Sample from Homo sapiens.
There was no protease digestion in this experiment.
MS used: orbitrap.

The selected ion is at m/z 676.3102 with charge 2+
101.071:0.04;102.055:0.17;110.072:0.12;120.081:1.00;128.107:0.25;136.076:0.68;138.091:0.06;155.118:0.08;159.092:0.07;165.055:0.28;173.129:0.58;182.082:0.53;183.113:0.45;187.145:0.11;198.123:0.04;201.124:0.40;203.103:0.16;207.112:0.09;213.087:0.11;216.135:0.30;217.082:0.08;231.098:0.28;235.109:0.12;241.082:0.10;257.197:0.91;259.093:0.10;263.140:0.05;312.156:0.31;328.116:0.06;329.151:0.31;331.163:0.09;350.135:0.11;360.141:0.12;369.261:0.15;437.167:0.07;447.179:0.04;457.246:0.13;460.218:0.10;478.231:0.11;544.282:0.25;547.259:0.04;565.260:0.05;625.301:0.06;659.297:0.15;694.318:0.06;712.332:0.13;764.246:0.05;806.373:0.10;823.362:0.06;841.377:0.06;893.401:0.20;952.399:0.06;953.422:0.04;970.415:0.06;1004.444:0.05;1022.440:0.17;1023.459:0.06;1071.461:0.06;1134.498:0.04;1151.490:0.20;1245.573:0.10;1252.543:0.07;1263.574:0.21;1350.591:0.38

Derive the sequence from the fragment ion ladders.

Precursor m/z = 676.3102, charge = 2+, neutral mass = 1350.606 Da.

y fragments, read from the C-terminus, starting with one water and one proton (19.018):
y1 182.082: +163.064 = Y
y2 329.151: +147.069 = F
y3 457.246: +128.095 = K
y4 544.282: +87.036 = S
y5 659.297: +115.015 = D
y6 806.373: +147.076 = F
y7 893.401: +87.028 = S
y8 1022.440: +129.039 = E
y9 1151.490: +129.050 = E
y10 1252.543: +101.053 = T
Subtract the last y ion from the whole peptide (MH+): 99.07 = V

b series, read from the N-terminus, starting from a proton (1.007):
b2 201.124: +200.117 = tentatively L/I + S, or T + V, order unknown
b 1023.459: +822.335 = a gap of unknown composition
Final b -> MH+ less water: 310.14 = tentatively F + Y, order unknown

The peptide matched here is VTEESFDSKFY; its mass is calculated as 1350.598 Da.

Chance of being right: 0.99
Assigned peaks: [(102.055, "E immonium"), (120.081, "F immonium"), (136.076, "Y immonium"), (173.129, "a2"), (182.082, "y1"), (183.113, "b2-18"), (198.123, "int SK-18"), (201.124, "b2"), (203.103, "int TE-28"), (207.112, "int SF-28"), (213.087, "int TE-18"), (216.135, "int SK"), (217.082, "int ES"), (231.098, "int TE"), (235.109, "int SF"), (241.082, "int EE-18"), (259.093, "int EE"), (312.156, "b3-18"), (329.151, "y2"), (331.163, "int DSK"), (350.135, "int SFD"), (360.141, "int TEE"), (437.167, "int SFDS"), (457.246, "y3"), (478.231, "int FDSK"), (544.282, "y4"), (659.297, "y5"), (806.373, "y6"), (893.401, "y7"), (1004.444, "y8-18"), (1022.440, "y8"), (1023.459, "b9"), (1151.490, "y9"), (1252.543, "y10")]